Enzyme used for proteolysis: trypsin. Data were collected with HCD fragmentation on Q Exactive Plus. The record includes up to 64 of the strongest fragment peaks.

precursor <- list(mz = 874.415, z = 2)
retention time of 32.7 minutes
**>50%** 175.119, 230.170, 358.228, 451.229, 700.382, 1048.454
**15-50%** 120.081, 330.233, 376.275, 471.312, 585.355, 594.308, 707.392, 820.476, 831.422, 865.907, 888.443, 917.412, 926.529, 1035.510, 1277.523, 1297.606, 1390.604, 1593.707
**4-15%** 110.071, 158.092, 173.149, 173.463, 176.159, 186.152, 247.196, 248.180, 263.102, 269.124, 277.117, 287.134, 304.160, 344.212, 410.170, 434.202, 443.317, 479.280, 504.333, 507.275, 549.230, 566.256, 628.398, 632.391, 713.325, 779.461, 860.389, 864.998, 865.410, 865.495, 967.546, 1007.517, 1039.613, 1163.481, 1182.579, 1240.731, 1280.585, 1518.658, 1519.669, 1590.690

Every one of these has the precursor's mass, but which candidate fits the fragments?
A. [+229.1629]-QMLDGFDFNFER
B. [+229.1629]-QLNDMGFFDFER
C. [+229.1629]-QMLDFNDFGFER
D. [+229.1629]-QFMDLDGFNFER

B
The counts of b and y ions that match are 6 for A, 20 for B, 6 for C and 6 for D.

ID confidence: high, 99%
Explained peaks: 120.081 = imm(F); 158.092 = y1-NH3; 175.119 = y1; 230.170 = cleaved tag; 263.102 = int. FD; 277.117 = int. FE; 287.134 = y2-NH3; 304.160 = y2; 330.233 = a1; 358.228 = b1; 410.170 = int. FFD; 434.202 = y3-NH3; 443.317 = a2; 451.229 = y3; 471.312 = b2; 549.230 = y4-NH3; 566.256 = y4; 585.355 = b3; 700.382 = b4; 713.325 = y5; 831.422 = b5; 860.389 = y6; 865.410 = parent-H2O²⁺; 865.907 = parent-NH3²⁺; 888.443 = b6; 917.412 = y7; 1007.517 = a7; 1035.510 = b7; 1048.454 = y8; 1163.481 = y9; 1182.579 = b8; 1277.523 = y10; 1280.585 = b9-NH3; 1297.606 = b9; 1390.604 = y11